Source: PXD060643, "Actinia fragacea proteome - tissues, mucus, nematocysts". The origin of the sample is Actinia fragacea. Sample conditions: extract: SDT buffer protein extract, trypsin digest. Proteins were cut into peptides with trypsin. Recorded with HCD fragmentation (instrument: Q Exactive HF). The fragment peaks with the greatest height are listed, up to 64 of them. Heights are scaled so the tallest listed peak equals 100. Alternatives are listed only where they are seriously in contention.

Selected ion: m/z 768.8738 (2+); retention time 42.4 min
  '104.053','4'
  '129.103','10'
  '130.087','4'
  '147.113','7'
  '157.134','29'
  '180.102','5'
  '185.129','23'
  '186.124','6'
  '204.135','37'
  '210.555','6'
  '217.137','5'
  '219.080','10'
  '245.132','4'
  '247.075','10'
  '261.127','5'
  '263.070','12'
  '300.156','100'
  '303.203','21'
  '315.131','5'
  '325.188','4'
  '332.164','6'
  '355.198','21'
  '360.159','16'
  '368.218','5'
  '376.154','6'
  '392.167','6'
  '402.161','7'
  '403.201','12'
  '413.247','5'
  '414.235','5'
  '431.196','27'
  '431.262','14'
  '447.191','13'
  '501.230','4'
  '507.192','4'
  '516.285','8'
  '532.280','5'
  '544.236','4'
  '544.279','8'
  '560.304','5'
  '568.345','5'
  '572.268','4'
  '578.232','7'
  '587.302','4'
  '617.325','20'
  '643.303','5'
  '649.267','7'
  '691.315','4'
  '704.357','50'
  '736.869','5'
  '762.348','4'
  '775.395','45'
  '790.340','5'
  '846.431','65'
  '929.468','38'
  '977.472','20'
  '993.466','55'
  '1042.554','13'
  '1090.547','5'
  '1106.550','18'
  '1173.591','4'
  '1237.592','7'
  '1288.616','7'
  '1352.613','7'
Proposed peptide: ALDMIM[Oxidation]AASGEQVGK (99%)
Mods: oxidation on M6
Calculated monoisotopic mass: 1535.7324 Da
Precursor mass error: +0.4 ppm
Matched intensity: 83%
Measured neutral mass: 1535.733 Da
Order not shown by the fragments: A1-L2
Peaks accounted for: imm. M at 104.053, y1-H2O at 129.103, y1-NH3 at 130.087, y1 at 147.113, a2 at 157.134, b2 at 185.129, y2-H2O at 186.124, y2 at 204.135, int(MI-CO) at 217.137, int(M[Oxidation]A) at 219.080, int(MI) at 245.132, int(DM) at 247.075, int(IM[Oxidation]) at 261.127, b3 at 300.156, y3 at 303.203, int(GEQ) at 315.131, int(IM[Oxidation]A) at 332.164, int(LDM) at 360.159, int(MIM[Oxidation]) at 392.167, int(SGEQ) at 402.161, a4 at 403.201, y4-NH3 at 414.235, b4 at 431.196, y4 at 431.262, int(DMIM[Oxidation]) at 507.192, a5 at 516.285, b5 at 544.279, y5 at 560.304, y6 at 617.325, b6 at 691.315, y7 at 704.357, precursor-CH4SO^2+ at 736.869, b7 at 762.348, y8 at 775.395, y9 at 846.431, y10-CH4SO at 929.468, y10 at 993.466, y11-CH4SO at 1042.554, y11 at 1106.550, y12-CH4SO at 1173.591, y12 at 1237.592, y13-CH4SO at 1288.616, y13 at 1352.613